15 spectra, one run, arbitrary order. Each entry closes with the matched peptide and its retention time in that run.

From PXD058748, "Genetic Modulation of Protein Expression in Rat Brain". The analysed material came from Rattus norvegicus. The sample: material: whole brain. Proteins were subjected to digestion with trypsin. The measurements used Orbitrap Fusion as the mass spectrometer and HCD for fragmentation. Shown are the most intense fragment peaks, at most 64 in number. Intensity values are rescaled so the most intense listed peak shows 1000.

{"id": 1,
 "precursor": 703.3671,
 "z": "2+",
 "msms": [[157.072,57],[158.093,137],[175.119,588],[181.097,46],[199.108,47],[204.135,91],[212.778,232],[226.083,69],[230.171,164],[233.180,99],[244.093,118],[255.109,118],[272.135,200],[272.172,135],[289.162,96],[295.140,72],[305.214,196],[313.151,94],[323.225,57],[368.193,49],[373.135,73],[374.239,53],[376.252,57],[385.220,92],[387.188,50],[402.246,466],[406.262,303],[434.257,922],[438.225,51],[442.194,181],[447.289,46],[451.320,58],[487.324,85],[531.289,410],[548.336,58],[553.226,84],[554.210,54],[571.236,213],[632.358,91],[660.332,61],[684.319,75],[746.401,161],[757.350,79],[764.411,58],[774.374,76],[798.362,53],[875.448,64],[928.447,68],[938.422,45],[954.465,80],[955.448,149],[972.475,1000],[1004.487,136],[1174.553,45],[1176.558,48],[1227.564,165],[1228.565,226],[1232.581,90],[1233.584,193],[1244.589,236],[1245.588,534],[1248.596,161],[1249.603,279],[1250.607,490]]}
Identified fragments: [(972.48, "y8+"), (434.26, "b1+"), (175.12, "y1+"), (402.25, "y3+"), (531.29, "y4+"), (406.26, "a1+"), (571.24, "internal PTNEE"), (272.14, "y2-NH3+"), (305.21, "tag ion"), (442.19, "internal PTNE"), (746.40, "b4+"), (955.45, "y8-NH3+"), (158.09, "y1-NH3+"), (1004.49, "b6+"), (244.09, "internal NE"), (289.16, "y2+"), (313.15, "internal PTN"), (385.22, "y3-NH3+"), (632.36, "b3+"), (954.47, "y8-H2O+"), (757.35, "y6-NH3+"), (774.37, "y6+"), (684.32, "internal PTNEEL"), (373.14, "internal NEE"), (295.14, "internal PTN-H2O"), (226.08, "internal NE-H2O"), (875.45, "b5+"), (660.33, "y5+"), (199.11, "internal PT"), (181.10, "internal PT-H2O")]
Interpretation: (+304.21)-EPTNEELNR
Confidence: 99%
Not ruled out: nothing close
RT: 11.4 min

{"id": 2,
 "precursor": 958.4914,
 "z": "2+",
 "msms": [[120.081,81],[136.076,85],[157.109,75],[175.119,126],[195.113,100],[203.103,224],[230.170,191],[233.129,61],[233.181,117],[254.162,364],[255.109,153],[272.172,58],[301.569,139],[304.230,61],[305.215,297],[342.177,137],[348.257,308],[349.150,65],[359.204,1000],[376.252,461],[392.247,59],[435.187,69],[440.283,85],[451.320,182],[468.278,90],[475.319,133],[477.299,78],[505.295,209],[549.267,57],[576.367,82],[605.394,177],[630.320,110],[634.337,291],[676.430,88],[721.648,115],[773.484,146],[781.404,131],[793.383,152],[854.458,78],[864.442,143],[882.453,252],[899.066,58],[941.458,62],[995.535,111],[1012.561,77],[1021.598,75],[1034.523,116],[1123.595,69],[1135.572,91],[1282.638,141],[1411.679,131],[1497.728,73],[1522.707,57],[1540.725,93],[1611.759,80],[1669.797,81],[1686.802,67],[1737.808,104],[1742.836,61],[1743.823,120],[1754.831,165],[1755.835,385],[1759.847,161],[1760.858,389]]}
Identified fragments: [(359.20, "y3+"), (376.25, "b1+"), (254.16, "internal RP"), (348.26, "a1+"), (305.22, "tag ion"), (634.34, "b3+"), (882.45, "b5+"), (203.10, "y2+"), (505.30, "b2+"), (793.38, "y7+"), (864.44, "b5-H2O+"), (1282.64, "y11+"), (342.18, "y3-NH3+"), (1411.68, "y12+"), (781.40, "b4+"), (1034.52, "y9+"), (995.54, "b6+"), (630.32, "y6+"), (1540.73, "y13+"), (1135.57, "y10+"), (136.08, "Imm-Y"), (120.08, "Imm-F"), (854.46, "a5+"), (477.30, "a2+"), (435.19, "internal YGVD"), (1123.60, "b7+"), (349.15, "internal QYG"), (1522.71, "y13-H2O+")]
Interpretation: (+304.21)-AEEFTLQYGVDRPS
Confidence: 99%
Not ruled out: nothing close
RT: 48.8 min

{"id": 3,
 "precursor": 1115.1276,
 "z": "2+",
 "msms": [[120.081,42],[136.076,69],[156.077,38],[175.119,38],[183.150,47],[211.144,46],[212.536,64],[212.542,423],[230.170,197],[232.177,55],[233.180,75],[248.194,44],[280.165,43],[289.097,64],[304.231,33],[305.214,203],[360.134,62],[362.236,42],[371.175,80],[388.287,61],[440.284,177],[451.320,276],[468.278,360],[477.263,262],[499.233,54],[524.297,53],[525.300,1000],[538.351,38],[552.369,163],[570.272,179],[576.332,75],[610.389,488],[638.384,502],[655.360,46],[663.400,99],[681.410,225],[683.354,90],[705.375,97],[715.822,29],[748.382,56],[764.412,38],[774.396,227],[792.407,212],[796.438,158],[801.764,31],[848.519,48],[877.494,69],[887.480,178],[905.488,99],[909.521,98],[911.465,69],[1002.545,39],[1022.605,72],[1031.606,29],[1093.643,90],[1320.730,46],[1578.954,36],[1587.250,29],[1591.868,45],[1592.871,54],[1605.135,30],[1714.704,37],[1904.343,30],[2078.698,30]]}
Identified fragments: [(525.30, "b2+"), (638.38, "b3+"), (610.39, "a3+"), (468.28, "b1+"), (451.32, "y1+"), (681.41, "y3+"), (305.21, "tag ion"), (570.27, "internal PLC(+57.02)QA"), (440.28, "a1+"), (552.37, "y2+"), (796.44, "y4+"), (663.40, "y3-H2O+"), (909.52, "y5+"), (1093.64, "y7+"), (683.35, "internal PLC(+57.02)QAI"), (371.18, "internal PLC(+57.02)"), (1022.61, "y6+"), (136.08, "Imm-Y"), (289.10, "internal C(+57.02)Q"), (360.13, "internal C(+57.02)QA"), (1592.87, "y11+ iso1"), (499.23, "internal PLC(+57.02)Q"), (848.52, "b5+"), (183.15, "internal IP-CO"), (1320.73, "b9+"), (211.14, "internal IP"), (1591.87, "y11+")]
Interpretation: (+304.21)-YGIPLC(+57.02)QAILDETK(+304.21)
Confidence: 99%
Not ruled out: nothing close
RT: 76.9 min

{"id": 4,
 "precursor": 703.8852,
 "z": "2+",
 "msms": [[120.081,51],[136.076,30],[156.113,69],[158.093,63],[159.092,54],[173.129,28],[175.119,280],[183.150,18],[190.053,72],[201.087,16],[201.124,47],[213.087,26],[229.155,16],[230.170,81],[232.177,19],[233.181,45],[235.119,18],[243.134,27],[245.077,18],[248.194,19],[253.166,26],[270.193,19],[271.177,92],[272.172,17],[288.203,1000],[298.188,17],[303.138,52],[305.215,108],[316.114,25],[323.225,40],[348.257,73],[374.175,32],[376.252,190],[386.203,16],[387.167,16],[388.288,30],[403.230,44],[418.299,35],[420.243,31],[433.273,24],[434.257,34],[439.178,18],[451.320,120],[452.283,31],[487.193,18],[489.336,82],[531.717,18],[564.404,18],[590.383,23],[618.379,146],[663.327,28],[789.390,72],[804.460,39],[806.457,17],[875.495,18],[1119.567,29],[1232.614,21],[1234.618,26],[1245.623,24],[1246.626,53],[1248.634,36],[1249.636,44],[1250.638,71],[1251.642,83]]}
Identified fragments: [(288.20, "y2+"), (175.12, "y1+"), (376.25, "b1+"), (618.38, "b3+"), (305.22, "tag ion"), (271.18, "y2-NH3+"), (489.34, "b2+"), (348.26, "a1+"), (789.39, "y6+"), (158.09, "y1-NH3+"), (159.09, "Imm-W"), (403.23, "y3+"), (804.46, "b4+"), (1119.57, "b7+"), (243.13, "internal IE"), (316.11, "internal AED"), (590.38, "a3+"), (270.19, "y2-H2O+"), (875.50, "b5+"), (245.08, "internal ED"), (386.20, "y3-NH3+"), (201.09, "internal AE"), (387.17, "internal EWA")]
Interpretation: (+304.21)-AIEWAEDIR
Confidence: 99%
Not ruled out: nothing close
RT: 54.2 min

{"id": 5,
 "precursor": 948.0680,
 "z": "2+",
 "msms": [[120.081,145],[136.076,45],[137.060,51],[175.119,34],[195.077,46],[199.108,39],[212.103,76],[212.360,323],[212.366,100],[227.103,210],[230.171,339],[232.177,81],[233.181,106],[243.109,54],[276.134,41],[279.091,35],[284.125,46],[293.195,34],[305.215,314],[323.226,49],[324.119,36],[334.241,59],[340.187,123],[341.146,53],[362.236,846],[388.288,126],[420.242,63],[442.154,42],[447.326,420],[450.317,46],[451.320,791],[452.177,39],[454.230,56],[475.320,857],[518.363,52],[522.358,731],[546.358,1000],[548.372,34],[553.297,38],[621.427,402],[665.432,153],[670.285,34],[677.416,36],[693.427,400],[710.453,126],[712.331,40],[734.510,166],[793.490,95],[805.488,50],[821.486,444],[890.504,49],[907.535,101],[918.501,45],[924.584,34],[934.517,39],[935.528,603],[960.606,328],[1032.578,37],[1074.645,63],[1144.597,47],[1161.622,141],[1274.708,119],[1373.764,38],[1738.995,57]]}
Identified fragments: [(546.36, "b3+"), (475.32, "b2+"), (362.24, "b1+"), (451.32, "y1+"), (522.36, "y2+"), (935.53, "b6+"), (821.49, "b5+"), (447.33, "a2+"), (621.43, "y3+"), (693.43, "b4+"), (960.61, "y6+"), (305.22, "tag ion"), (227.10, "internal PE"), (734.51, "y4+"), (665.43, "a4+"), (120.08, "Imm-F"), (1161.62, "b8+"), (340.19, "internal PEI"), (1274.71, "b9+"), (907.54, "a6+"), (793.49, "a5+"), (212.10, "internal NP"), (1074.65, "y7+"), (334.24, "a1+"), (454.23, "internal NPEI"), (243.11, "internal QN"), (341.15, "internal NPE"), (518.36, "a3+"), (1144.60, "b8-NH3+"), (918.50, "b6-NH3+"), (276.13, "internal FQ"), (199.11, "internal PE-CO"), (1373.76, "b10+"), (1032.58, "b7+")]
Interpretation: (+304.21)-GIAFQNPEIVAK(+304.21)
Confidence: 99%
Not ruled out: nothing close
RT: 57.2 min

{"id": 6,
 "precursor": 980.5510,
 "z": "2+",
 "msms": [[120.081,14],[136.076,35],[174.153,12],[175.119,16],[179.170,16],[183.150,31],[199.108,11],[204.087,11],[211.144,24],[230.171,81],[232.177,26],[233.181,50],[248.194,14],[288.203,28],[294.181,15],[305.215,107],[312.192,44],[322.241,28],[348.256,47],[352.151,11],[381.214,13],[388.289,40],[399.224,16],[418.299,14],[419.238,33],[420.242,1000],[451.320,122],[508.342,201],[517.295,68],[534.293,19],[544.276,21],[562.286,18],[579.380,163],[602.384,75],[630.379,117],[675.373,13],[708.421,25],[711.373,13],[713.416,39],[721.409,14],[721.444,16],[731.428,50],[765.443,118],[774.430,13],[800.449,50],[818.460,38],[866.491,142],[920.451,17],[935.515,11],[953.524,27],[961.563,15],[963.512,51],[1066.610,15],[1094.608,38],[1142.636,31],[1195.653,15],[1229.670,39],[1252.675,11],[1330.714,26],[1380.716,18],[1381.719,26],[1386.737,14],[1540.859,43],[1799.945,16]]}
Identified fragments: [(420.24, "b1+"), (508.34, "y2+"), (579.38, "y3+"), (866.49, "y6+"), (451.32, "y1+"), (765.44, "y5+"), (630.38, "b3+"), (305.22, "tag ion"), (602.38, "a3+"), (517.30, "b2+"), (963.51, "b6-H2O+"), (731.43, "b4+"), (800.45, "b5-H2O+"), (312.19, "internal PIT"), (1540.86, "y12+"), (1229.67, "y9+"), (713.42, "b4-H2O+"), (1094.61, "b7+"), (818.46, "b5+"), (136.08, "Imm-Y"), (183.15, "internal PI-CO"), (1142.64, "y8+"), (1381.72, "b10+"), (1330.71, "y10+"), (708.42, "y4+"), (211.14, "internal PI"), (562.29, "internal PITSY"), (399.22, "internal PITS"), (1066.61, "a7+"), (294.18, "internal PIT-H2O"), (961.56, "y7-H2O+"), (1195.65, "b8+"), (675.37, "internal PITSYL"), (1252.68, "b9+"), (352.15, "internal TSY")]
Interpretation: (+304.21)-DPITSYLTGEAGK(+304.21)
Confidence: 99%
Not ruled out: nothing close
RT: 62.2 min

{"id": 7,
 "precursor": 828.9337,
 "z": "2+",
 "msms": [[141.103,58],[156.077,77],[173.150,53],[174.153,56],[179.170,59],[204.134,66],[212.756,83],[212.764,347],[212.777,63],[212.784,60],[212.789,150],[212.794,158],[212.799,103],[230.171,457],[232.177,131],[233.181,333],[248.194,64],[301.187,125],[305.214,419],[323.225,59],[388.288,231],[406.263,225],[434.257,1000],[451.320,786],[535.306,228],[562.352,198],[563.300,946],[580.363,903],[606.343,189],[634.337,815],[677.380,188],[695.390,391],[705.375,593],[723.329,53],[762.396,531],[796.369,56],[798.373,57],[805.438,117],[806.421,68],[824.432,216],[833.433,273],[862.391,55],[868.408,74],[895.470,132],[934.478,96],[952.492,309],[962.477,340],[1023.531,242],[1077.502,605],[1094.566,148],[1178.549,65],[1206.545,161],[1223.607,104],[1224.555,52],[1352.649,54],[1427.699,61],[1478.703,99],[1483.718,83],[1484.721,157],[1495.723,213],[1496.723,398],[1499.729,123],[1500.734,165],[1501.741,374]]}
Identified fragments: [(434.26, "b1+"), (563.30, "b2+"), (580.36, "y2+"), (634.34, "b3+"), (451.32, "y1+"), (1077.50, "b8+"), (705.38, "b4+"), (762.40, "b5+"), (305.21, "tag ion"), (695.39, "y3+"), (962.48, "b7+"), (952.49, "y6+"), (833.43, "b6+"), (1023.53, "y7+"), (535.31, "a2+"), (406.26, "a1+"), (824.43, "y4+"), (562.35, "y2-H2O+"), (606.34, "a3+"), (677.38, "y3-H2O+"), (1206.55, "b9+"), (1094.57, "y8+"), (895.47, "y5+"), (805.44, "a6+"), (1223.61, "y9+"), (934.48, "y6-H2O+"), (806.42, "y4-H2O+"), (1178.55, "a9+")]
Interpretation: (+304.21)-EEAAGAEDEK(+304.21)
Confidence: 99%
Not ruled out: nothing close
RT: 12.2 min

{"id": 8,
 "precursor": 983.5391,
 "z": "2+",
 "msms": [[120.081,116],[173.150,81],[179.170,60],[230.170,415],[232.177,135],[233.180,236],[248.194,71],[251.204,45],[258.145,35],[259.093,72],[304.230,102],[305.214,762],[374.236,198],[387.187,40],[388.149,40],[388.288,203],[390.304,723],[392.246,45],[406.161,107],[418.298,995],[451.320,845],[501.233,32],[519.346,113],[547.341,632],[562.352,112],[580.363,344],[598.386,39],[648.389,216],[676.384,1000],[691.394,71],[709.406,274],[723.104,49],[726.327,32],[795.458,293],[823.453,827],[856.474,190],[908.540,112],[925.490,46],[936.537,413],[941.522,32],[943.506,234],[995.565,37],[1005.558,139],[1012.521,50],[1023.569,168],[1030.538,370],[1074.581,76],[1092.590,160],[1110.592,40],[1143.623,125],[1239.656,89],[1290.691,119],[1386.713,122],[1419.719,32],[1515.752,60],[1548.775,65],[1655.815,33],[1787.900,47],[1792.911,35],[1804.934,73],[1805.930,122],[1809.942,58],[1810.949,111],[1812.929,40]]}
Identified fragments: [(676.38, "b3+"), (418.30, "b1+"), (451.32, "y1+"), (823.45, "b4+"), (305.21, "tag ion"), (390.30, "a1+"), (547.34, "b2+"), (936.54, "b5+"), (1030.54, "y6+"), (580.36, "y2+"), (795.46, "a4+"), (709.41, "y3+"), (943.51, "y5+"), (648.39, "a3+"), (856.47, "y4+"), (1023.57, "b6+"), (1092.59, "b7-H2O+"), (1005.56, "b6-H2O+"), (1143.62, "y7+"), (1386.71, "b9+"), (1290.69, "y8+"), (120.08, "Imm-F"), (519.35, "a2+"), (562.35, "y2-H2O+"), (908.54, "a5+"), (406.16, "internal EEF"), (1239.66, "b8-H2O+"), (259.09, "internal EE"), (691.39, "y3-H2O+"), (1548.78, "y10+"), (1515.75, "b10+"), (1012.52, "y6-H2O+"), (925.49, "y5-H2O+"), (1110.59, "b7+"), (388.15, "internal EEF-H2O")]
Interpretation: (+304.21)-IEEFLSSFEEK(+304.21)
Confidence: 99%
Not ruled out: nothing close
RT: 84.2 min

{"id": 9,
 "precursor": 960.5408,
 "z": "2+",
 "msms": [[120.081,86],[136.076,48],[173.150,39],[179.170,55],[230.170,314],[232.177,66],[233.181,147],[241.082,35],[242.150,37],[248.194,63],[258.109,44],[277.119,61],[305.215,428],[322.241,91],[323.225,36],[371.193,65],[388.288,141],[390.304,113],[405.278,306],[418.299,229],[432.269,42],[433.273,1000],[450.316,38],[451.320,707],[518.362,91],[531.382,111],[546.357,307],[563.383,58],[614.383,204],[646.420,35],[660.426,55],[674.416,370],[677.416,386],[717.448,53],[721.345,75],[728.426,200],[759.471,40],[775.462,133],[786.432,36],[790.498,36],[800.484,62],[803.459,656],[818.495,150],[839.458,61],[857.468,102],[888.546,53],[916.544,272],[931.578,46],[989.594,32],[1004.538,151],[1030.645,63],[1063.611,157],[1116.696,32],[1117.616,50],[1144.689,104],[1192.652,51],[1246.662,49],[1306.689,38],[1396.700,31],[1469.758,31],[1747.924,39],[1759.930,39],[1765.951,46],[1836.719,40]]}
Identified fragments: [(433.27, "b1+"), (451.32, "y1+"), (803.46, "b4+"), (305.22, "tag ion"), (674.42, "b3+"), (546.36, "b2+"), (405.28, "a1+"), (916.54, "b5+"), (614.38, "y2+"), (728.43, "y3+"), (1063.61, "b6+"), (1004.54, "y5+"), (775.46, "a4+"), (857.47, "y4+"), (518.36, "a2+"), (120.08, "Imm-F"), (371.19, "internal LQE"), (839.46, "y4-H2O+"), (277.12, "internal FE"), (888.55, "a5+"), (1192.65, "b7+"), (1117.62, "y6+"), (1246.66, "y7+"), (136.08, "Imm-Y"), (258.11, "internal QE"), (1306.69, "b8+"), (242.15, "internal LQ"), (786.43, "b4-NH3+"), (646.42, "a3+"), (1469.76, "b9+")]
Interpretation: (+304.21)-QLQEIFENYK(+304.21)
Confidence: 99%
Not ruled out: nothing close
RT: 67.8 min

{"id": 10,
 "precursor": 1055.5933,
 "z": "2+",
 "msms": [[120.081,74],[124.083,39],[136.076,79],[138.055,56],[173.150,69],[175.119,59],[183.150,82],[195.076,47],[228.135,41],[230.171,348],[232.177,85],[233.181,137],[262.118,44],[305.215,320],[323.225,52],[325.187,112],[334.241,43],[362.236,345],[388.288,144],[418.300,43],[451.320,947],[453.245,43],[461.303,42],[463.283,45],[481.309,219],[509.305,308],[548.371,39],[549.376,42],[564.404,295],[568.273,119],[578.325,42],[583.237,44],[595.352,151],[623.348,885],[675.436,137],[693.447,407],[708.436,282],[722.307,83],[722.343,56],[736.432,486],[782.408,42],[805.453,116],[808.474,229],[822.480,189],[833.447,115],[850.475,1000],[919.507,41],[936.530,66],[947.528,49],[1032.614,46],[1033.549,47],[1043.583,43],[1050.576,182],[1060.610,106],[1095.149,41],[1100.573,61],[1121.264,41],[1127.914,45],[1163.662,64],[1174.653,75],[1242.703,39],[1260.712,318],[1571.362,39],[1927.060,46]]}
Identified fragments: [(850.48, "b5+"), (451.32, "y1+"), (623.35, "b3+"), (736.43, "b4+"), (693.45, "y3+"), (362.24, "b1+"), (305.22, "tag ion"), (1260.71, "y8+"), (509.31, "b2+"), (564.40, "y2+"), (708.44, "a4+"), (808.47, "y4+"), (481.31, "a2+"), (822.48, "a5+"), (1050.58, "y6+"), (595.35, "a3+"), (675.44, "y3-H2O+"), (568.27, "internal PLNQD"), (833.45, "b5-NH3+"), (325.19, "internal LNP"), (1060.61, "b7+"), (1174.65, "b8+"), (120.08, "Imm-F"), (936.53, "y5+"), (1163.66, "y7+"), (947.53, "b6+"), (1033.55, "y6-NH3+"), (1032.61, "a7+"), (262.12, "internal FN"), (1043.58, "b7-NH3+"), (453.25, "internal PLNQ"), (334.24, "a1+"), (228.14, "internal NL"), (919.51, "y5-NH3+"), (1242.70, "y8-H2O+")]
Interpretation: (+304.21)-GFNLNPLNQDELK(+304.21)
Confidence: 99%
Not ruled out: nothing close
RT: 66.8 min

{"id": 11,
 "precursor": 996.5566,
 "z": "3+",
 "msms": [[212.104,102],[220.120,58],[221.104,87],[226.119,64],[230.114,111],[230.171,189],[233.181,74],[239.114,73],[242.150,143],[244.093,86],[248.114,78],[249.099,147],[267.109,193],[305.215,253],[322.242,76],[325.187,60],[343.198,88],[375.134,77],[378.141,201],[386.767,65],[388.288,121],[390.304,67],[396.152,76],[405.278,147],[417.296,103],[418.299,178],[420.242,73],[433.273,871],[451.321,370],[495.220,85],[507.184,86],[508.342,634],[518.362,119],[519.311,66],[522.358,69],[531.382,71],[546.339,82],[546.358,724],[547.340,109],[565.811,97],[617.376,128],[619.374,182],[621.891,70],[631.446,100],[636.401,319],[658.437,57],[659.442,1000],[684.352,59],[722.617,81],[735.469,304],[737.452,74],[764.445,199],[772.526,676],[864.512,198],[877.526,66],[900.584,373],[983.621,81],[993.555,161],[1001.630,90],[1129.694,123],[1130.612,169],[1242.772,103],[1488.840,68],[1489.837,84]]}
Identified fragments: [(659.44, "b3+"), (433.27, "b1+"), (546.36, "b2+"), (772.53, "b4+"), (508.34, "y2+"), (900.58, "b5+"), (451.32, "y1+"), (636.40, "y3+"), (735.47, "y4+"), (305.22, "tag ion"), (378.14, "internal HEE-H2O"), (864.51, "y5+"), (267.11, "internal HE"), (619.37, "y3-NH3+"), (1130.61, "y7+"), (993.56, "y6+"), (405.28, "a1+"), (249.10, "internal HE-H2O"), (242.15, "internal LQ"), (1129.69, "b7+"), (518.36, "a2+"), (230.11, "internal QT"), (1242.77, "b8+"), (212.10, "internal QT-H2O"), (631.45, "a3+"), (565.81, "y7++"), (1001.63, "b6+"), (343.20, "internal LQT"), (244.09, "internal DQ"), (495.22, "internal HEEV"), (1489.84, "b10+ iso1"), (983.62, "b6-H2O+"), (375.13, "internal MDQ"), (396.15, "internal HEE"), (239.11, "internal HE-CO"), (1488.84, "b10+"), (325.19, "internal LQT-H2O")]
Interpretation: (+304.21)-QLLLQTQLMDQLQHEEVQGK(+304.21)
Confidence: 99%
Not ruled out: nothing close
RT: 73.6 min

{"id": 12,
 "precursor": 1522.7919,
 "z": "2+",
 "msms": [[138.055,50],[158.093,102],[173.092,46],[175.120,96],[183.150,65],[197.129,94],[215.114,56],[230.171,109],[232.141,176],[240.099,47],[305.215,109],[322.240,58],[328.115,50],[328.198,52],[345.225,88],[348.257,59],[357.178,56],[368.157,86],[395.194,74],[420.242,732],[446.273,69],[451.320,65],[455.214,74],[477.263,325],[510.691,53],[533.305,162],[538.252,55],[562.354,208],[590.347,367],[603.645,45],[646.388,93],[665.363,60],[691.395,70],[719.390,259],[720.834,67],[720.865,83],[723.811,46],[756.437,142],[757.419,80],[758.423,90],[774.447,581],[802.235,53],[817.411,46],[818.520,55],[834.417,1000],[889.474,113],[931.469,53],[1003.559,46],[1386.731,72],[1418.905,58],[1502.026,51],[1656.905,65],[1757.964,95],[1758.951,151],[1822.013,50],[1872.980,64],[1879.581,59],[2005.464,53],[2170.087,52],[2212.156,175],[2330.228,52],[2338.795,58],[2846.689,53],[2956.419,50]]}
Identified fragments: [(834.42, "b5+"), (420.24, "b1+"), (774.45, "y7+"), (590.35, "b3+"), (477.26, "b2+"), (719.39, "b4+"), (562.35, "a3+"), (232.14, "y2+"), (533.31, "y5+"), (756.44, "y7-H2O+"), (889.47, "y8+"), (305.22, "tag ion"), (158.09, "y1-NH3+"), (175.12, "y1+"), (646.39, "y6+"), (345.23, "y3+"), (757.42, "y7-NH3+"), (455.21, "internal LEDP"), (1386.73, "y12+"), (691.40, "a4+"), (446.27, "y4+"), (215.11, "y2-NH3+"), (357.18, "internal QLD"), (931.47, "b6+"), (328.20, "y3-NH3+")]
Interpretation: (+304.21)-DGLEDPLEDTGLVQQQLDQLSTIGR
Confidence: 99%
Not ruled out: nothing close
RT: 84.7 min

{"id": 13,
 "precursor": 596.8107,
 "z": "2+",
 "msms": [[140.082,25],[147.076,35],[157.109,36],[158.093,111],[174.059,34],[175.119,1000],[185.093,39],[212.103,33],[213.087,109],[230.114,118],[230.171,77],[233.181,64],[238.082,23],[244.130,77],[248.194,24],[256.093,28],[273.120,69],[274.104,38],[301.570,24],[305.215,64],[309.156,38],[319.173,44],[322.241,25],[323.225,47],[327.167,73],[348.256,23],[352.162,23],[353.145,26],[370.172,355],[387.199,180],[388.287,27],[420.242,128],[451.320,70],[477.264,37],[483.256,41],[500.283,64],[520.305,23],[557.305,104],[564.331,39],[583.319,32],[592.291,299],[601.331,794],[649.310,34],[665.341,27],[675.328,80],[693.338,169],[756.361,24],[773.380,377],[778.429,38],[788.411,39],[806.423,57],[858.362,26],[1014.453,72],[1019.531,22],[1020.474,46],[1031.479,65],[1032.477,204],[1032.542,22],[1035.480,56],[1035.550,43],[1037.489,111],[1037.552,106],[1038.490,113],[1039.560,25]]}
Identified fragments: [(175.12, "y1+"), (601.33, "y5+"), (773.38, "y7+"), (370.17, "y3-NH3+"), (592.29, "b3+"), (387.20, "y3+"), (693.34, "b4+"), (420.24, "b1+"), (158.09, "y1-NH3+"), (213.09, "internal PD"), (675.33, "b4-H2O+"), (273.12, "y2-NH3+"), (500.28, "y4+"), (305.22, "tag ion"), (806.42, "b5+"), (483.26, "y4-NH3+"), (788.41, "b5-H2O+"), (185.09, "internal PD-CO"), (274.10, "internal GDT"), (778.43, "a5+"), (477.26, "b2+"), (157.11, "y1-H2O+"), (583.32, "y5-H2O+"), (256.09, "internal GDT-H2O"), (665.34, "a4+"), (756.36, "y7-NH3+")]
Interpretation: (+304.21)-DGDTLPDR
Confidence: 99%
Not ruled out: nothing close
RT: 12.1 min

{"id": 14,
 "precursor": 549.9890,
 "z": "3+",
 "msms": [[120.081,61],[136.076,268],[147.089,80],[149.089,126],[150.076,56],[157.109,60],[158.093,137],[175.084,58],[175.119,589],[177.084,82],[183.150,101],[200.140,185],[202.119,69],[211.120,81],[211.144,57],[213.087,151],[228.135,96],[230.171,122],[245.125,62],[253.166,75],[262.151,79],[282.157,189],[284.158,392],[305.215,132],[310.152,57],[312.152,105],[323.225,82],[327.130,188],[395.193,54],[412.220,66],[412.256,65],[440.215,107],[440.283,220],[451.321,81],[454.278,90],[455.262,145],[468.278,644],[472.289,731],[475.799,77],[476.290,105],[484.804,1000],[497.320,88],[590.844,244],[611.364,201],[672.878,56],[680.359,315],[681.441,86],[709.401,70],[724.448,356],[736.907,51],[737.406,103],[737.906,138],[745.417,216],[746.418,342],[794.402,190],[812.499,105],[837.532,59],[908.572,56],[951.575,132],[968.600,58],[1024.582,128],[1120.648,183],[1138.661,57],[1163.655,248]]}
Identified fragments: [(484.80, "y8++"), (472.29, "y4+"), (468.28, "b1+"), (175.12, "y1+"), (724.45, "y6-NH3+"), (680.36, "b3+"), (136.08, "Imm-Y"), (1163.66, "y10-NH3+"), (590.84, "y10++"), (440.28, "a1+"), (611.36, "y5-NH3+"), (794.40, "b4+"), (327.13, "internal PDN"), (213.09, "internal PD"), (455.26, "y4-NH3+"), (158.09, "y1-NH3+"), (951.58, "y8-NH3+"), (305.22, "tag ion"), (440.22, "internal PDNL"), (476.29, "y8-NH3++"), (183.15, "internal PL-CO"), (228.14, "y4-NH3++"), (454.28, "y4-H2O+"), (497.32, "internal NLLR"), (262.15, "y2+"), (475.80, "y8-H2O++"), (709.40, "internal PDNLLR"), (245.13, "y2-NH3+"), (157.11, "y1-H2O+"), (837.53, "y7-NH3+"), (968.60, "y8+"), (211.14, "internal PL")]
Interpretation: (+304.21)-YPDNLLRPLSR
Confidence: 99%
Not ruled out: nothing close
RT: 47.1 min

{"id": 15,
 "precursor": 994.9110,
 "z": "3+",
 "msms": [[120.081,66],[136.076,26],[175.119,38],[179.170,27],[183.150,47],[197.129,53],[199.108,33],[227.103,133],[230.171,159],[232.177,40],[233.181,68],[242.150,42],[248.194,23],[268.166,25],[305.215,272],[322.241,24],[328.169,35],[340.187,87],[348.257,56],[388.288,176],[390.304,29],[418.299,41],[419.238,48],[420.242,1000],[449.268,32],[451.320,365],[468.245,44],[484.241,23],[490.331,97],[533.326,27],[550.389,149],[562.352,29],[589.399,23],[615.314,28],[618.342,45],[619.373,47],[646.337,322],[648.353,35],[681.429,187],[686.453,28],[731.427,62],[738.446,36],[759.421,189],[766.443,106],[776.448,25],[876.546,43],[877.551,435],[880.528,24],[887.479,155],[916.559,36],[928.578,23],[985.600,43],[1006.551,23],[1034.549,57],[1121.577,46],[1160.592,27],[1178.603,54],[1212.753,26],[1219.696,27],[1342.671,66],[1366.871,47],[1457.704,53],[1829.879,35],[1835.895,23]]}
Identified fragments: [(420.24, "b1+"), (877.55, "y5+"), (451.32, "y1+"), (646.34, "b3+"), (305.22, "tag ion"), (759.42, "b4+"), (681.43, "y3+"), (887.48, "b5+"), (550.39, "y2+"), (227.10, "internal PE"), (490.33, "internal GK(+304.21)"), (340.19, "internal PEI"), (120.08, "Imm-F"), (731.43, "a4+"), (1034.55, "b6+"), (1178.60, "b8+"), (197.13, "internal PV"), (1366.87, "y7+"), (1121.58, "b7+"), (618.34, "a3+"), (468.25, "internal PEIQ"), (242.15, "internal IQ"), (328.17, "internal PVM"), (199.11, "internal PE-CO"), (615.31, "internal PEIQF"), (686.45, "internal VGK(+304.21)P"), (1160.59, "b8-H2O+"), (268.17, "internal GPL"), (1006.55, "a6+"), (589.40, "internal VGK(+304.21)"), (928.58, "internal PLEVGK(+304.21)")]
Interpretation: (+304.21)-DPEIQFSGPLEVGK(+304.21)PVMVK(+304.21)
Confidence: 99%
Not ruled out: nothing close
RT: 71.9 min